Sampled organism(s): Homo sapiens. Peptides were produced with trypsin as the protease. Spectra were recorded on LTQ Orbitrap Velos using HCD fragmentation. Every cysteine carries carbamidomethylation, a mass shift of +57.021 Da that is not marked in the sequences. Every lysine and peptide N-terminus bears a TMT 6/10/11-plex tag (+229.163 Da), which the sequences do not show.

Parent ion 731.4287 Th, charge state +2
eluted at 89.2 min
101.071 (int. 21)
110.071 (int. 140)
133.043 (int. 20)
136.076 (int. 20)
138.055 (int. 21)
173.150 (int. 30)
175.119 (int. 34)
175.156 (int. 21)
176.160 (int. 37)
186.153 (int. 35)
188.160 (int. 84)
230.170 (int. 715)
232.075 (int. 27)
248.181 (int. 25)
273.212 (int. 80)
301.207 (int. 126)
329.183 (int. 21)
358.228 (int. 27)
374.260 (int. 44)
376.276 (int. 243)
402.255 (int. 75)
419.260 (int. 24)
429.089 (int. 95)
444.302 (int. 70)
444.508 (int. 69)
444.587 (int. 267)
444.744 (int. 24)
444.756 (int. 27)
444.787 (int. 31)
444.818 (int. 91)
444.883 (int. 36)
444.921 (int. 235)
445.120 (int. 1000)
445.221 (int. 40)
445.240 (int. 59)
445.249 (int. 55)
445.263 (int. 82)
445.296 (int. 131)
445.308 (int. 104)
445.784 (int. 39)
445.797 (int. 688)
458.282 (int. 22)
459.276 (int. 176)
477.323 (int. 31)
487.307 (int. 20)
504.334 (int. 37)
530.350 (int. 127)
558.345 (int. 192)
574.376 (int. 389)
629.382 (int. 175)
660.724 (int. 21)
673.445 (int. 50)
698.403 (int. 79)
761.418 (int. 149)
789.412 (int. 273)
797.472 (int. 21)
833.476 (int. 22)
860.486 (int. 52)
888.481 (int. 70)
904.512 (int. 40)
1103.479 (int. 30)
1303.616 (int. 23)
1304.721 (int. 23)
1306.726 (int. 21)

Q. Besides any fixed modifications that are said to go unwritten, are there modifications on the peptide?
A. No, there is none to report.

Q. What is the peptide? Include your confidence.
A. ATGVACVPTK
Confidence: confident, 99%

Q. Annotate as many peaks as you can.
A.
| m/z | ion |
|---|---|
| 133.043 | imm(C(cam)) |
| 230.170 | whole tag |
| 273.212 | a1 |
| 301.207 | b1 |
| 329.183 | int. TGVA |
| 374.260 | a2 |
| 376.276 | y1 |
| 402.255 | b2 |
| 459.276 | b3 |
| 477.323 | y2 |
| 530.350 | a4 |
| 558.345 | b4 |
| 574.376 | y3 |
| 629.382 | b5 |
| 673.445 | y4 |
| 761.418 | a6 |
| 789.412 | b6 |
| 833.476 | y5 |
| 860.486 | a7 |
| 888.481 | b7 |
| 904.512 | y6 |

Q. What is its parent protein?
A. Mucin-6 (MUC6, Q6W4X9), residues 793 to 802.

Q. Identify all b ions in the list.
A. b1, b2, b3, b4, b5, b6 and b7.